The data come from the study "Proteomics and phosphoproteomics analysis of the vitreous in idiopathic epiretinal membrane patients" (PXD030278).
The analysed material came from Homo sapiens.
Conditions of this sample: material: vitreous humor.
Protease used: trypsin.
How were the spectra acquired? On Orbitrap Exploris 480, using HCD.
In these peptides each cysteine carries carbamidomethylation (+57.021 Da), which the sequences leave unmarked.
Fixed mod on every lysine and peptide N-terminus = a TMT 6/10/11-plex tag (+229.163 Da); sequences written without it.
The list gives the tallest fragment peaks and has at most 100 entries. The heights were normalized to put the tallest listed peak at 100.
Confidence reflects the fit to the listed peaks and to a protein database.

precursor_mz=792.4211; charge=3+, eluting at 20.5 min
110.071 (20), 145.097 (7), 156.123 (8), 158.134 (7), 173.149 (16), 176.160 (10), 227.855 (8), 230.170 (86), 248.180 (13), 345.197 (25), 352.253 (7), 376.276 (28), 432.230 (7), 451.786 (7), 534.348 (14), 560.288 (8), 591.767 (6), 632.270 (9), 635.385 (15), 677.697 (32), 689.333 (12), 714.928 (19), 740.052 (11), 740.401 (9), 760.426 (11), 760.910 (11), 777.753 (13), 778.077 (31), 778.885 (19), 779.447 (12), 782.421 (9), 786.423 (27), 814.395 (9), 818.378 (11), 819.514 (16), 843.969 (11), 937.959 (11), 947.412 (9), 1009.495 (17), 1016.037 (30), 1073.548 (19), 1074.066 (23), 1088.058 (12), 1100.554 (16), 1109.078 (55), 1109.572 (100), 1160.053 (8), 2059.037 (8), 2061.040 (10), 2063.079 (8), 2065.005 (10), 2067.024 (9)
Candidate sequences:
* DSQEEEKTEALTSAK with a sodium ion in place of a proton (+21.982 Da); the site is not settled	90%
Measured neutral mass: 2374.241 Da
Peak identities: 376.276 -> y1 | 534.348 -> y3 | 635.385 -> y4 | 819.514 -> y6 | 714.928 -> y9++ | 779.447 -> y10++ | 843.969 -> y11++ | 1016.037 -> y14++ | 677.697 -> y14+++ | 345.197 -> b1 | 432.230 -> b2 | 560.288 -> b3 | 689.333 -> b4 | 818.378 -> b5 | 947.412 -> b6 | 778.885 -> b9++ | 814.395 -> b10++ | 786.423 -> p-H2O+++ | 230.170 -> whole tag